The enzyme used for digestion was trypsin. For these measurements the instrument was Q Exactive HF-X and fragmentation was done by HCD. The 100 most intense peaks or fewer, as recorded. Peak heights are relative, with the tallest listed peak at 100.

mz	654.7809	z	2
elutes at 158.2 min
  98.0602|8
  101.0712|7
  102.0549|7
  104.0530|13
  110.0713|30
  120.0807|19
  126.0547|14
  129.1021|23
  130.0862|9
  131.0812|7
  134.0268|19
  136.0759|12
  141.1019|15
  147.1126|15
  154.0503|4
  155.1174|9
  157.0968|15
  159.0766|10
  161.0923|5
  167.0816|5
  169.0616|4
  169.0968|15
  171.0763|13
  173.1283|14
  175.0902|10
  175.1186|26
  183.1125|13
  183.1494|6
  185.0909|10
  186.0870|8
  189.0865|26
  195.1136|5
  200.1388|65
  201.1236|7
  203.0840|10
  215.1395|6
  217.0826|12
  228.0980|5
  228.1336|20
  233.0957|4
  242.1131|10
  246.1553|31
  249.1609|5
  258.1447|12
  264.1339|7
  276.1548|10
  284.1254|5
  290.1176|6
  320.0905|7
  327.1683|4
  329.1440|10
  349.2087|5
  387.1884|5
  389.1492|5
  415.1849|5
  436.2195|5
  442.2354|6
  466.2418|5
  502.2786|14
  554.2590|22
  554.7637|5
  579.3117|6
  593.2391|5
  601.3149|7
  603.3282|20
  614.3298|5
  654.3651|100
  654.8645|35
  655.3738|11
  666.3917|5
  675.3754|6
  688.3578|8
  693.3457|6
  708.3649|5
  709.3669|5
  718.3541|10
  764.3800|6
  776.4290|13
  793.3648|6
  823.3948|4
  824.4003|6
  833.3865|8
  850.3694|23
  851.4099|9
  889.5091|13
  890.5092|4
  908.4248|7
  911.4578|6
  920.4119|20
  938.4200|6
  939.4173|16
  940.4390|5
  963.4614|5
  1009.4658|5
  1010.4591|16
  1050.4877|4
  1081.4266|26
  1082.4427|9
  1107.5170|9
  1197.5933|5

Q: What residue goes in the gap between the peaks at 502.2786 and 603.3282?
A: The spacing comes out at 101.0496. That corresponds to threonine (T), residue mass 101.0477.

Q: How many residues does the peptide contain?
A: 11 residues.

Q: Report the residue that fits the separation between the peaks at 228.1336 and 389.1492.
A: The gap is 161.0156, which matches cysteine (C) with carboxymethylation, residue mass 161.0147.

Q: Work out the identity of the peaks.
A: [(104.0530, "immonium M"), (175.1186, "y1"), (200.1388, "a2"), (228.1336, "b2"), (389.1492, "b3"), (502.2786, "y4"), (603.3282, "y5"), (718.3541, "y6"), (833.3865, "y7"), (920.4119, "y8"), (1081.4266, "y9")]

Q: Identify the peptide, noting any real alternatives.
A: NLC(+58.01)SDDTPMVR (near certain)
Probable co-eluting peptide: LSPADDELYQR [z=2] - b2 201.1236, y3 466.2418, y5 708.3649, y6 823.3948, y7 938.4200